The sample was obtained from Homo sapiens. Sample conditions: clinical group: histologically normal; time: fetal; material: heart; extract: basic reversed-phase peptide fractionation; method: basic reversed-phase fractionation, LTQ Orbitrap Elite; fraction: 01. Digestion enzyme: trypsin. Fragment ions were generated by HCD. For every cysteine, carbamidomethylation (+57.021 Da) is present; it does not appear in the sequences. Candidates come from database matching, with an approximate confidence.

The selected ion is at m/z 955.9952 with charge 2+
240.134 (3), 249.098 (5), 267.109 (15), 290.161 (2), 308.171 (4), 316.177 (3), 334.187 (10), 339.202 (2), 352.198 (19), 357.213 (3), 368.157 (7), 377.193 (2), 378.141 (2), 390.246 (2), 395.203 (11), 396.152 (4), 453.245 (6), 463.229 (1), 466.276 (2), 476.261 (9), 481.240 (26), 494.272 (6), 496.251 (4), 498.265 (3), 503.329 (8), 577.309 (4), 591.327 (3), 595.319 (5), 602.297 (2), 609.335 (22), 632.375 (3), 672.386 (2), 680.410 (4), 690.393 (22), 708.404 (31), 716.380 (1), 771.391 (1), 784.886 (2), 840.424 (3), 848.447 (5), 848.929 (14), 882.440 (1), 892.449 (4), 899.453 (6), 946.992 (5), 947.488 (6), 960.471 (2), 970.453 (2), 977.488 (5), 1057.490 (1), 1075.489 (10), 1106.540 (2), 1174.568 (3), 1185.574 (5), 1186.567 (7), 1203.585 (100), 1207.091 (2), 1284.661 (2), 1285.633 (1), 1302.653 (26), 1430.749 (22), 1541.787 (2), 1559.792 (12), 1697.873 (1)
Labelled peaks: 249.098 = HE-H2O internal, 267.109 = HE internal, 334.187 = b3-H2O+, 339.202 = EKV-H2O internal, 352.198 = b3+, 357.213 = EKV internal, 368.157 = THE internal, 377.193 = HEK-H2O internal, 390.246 = y3+, 395.203 = HEK internal, 453.245 = a4+, 463.229 = b4-H2O+, 481.240 = b4+, 494.272 = HEKV internal, 496.251 = THEK internal, 503.329 = y4+, 591.327 = b5-H2O+, 602.297 = y10++, 609.335 = b5+, 632.375 = y5+, 680.410 = a6+, 690.393 = b6-H2O+, 708.404 = b6+, 771.391 = y13-H2O++, 848.447 = y7+, 848.929 = y14++, 899.453 = y15++, 946.992 = prec-H2O++, 947.488 = prec-NH3++, 960.471 = y8-NH3+, 977.488 = y8+, 1106.540 = y9+, 1185.574 = y10-H2O+, 1186.567 = y10-NH3+, 1203.585 = y10+, 1285.633 = y11-NH3+, 1302.653 = y11+, 1430.749 = y12+, 1541.787 = y13-H2O+, 1559.792 = y13+
Possible peptides:
1. ITHEKVPEESEELRSK	secure
Chemical formula: C81H135N23O30 | Calculated monoisotopic mass: 1909.9745 Da | Precursor mass error: +0.7 ppm | Matched intensity: 86% | Backbone bonds with an ion: 12 of 15 | Source protein: Titin (TTN, Q8WZ42) | Organism: Homo sapiens | Neutral mass: 1909.976 Da | Order not fixed by the main ion series: S10-E11, R14-K16